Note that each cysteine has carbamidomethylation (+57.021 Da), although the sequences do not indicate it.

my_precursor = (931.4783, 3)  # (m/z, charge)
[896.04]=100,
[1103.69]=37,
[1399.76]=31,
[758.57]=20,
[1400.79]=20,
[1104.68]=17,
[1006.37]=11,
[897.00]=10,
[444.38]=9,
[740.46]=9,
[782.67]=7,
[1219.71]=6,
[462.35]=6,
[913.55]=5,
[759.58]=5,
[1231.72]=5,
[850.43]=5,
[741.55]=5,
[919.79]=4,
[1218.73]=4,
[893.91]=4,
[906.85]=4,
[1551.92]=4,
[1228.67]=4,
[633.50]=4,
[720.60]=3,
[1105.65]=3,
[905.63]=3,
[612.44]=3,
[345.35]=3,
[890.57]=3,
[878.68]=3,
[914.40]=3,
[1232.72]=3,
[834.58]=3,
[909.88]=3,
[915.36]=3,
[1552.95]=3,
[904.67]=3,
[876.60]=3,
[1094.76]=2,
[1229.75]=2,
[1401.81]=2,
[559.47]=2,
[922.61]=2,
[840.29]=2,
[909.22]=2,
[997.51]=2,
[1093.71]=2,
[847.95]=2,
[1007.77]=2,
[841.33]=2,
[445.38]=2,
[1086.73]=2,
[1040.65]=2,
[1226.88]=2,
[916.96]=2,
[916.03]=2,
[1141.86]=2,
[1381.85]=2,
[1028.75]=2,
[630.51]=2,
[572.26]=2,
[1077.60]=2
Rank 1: IQIPDSQPQSPGPLGSLSGVGSSGGLSNR (90%)
Mass error: +1.1 ppm; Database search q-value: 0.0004; Protein: WD repeat-containing protein 81 (Wdr81, Q5ND34); Location: 1561-1589; Neutral mass: 2791.413 Da; Stretches of unproven order: I1-I3, P4-Q7, P8-G15, S16-V20, G21-R29
Annotation: 758.57 b15++, 1006.37 y22++, 1219.71 y26++, 834.58 y9+

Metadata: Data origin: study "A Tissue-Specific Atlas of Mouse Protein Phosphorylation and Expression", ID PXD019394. Material from Mus musculus was analysed. Part of a tissue atlas of mouse protein expression and phosphorylation across nine tissues. These runs hold brain protein expression profiled by GeLC-MS, with 12 gel slices, and testis phosphoproteome profiled by SCX fractionation and IMAC enrichment, with 12 fractions each injected twice. Recorded for this sample: run type: fraction series; material: brain; extract: whole proteome, in-gel tryptic digest; fraction: 3. The protein sample was treated with trypsin for digestion. These are CID spectra acquired on LTQ Orbitrap. Fragment masses are of low resolution, good to about 0.5 m/z.